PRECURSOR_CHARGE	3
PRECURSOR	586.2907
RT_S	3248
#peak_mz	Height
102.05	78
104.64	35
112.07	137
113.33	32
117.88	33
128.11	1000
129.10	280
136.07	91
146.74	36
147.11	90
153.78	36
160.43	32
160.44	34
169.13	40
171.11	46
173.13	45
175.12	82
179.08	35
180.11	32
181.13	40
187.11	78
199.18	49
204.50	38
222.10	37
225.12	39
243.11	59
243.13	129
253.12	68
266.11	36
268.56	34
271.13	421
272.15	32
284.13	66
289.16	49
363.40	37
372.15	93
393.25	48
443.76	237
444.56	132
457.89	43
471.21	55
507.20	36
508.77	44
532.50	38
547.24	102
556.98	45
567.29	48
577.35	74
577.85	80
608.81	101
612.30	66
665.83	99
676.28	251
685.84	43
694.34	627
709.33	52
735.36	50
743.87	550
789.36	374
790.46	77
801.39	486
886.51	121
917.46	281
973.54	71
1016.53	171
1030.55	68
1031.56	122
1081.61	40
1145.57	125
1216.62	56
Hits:
1) [+42.0106]-LDVGNAEVKLEEENR, probability 0.99
Precursor mass error: -7.8 ppm
Explained intensity: 65%
Bonds covered: 13 of 14
Protein match: B-cell receptor-associated protein 31 (BCAP31, P51572)
Taxon: Homo sapiens
Order not shown by the fragments: none
Ion assignments:
- 102.05: imm(E)
- 128.11: a1
- 175.12: y1
- 243.11: int GNA
- 243.13: a2
- 253.12: b2-H2O
- 271.13: b2
- 289.16: y2
- 372.15: int GNAE
- 508.77: y8^2
- 547.24: y4
- 608.81: y10^2
- 612.30: b6
- 665.83: y11^2
- 676.28: y5
- 685.84: y12-NH3^2
- 694.34: y12^2
- 735.36: y13-NH3^2
- 743.87: y13^2
- 789.36: y6
- 801.39: y14^2
- 917.46: y7
- 1016.53: y8
- 1145.57: y9
- 1216.62: y10

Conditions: Species: Homo sapiens. Digest: trypsin. Peptide fragmentation: HCD.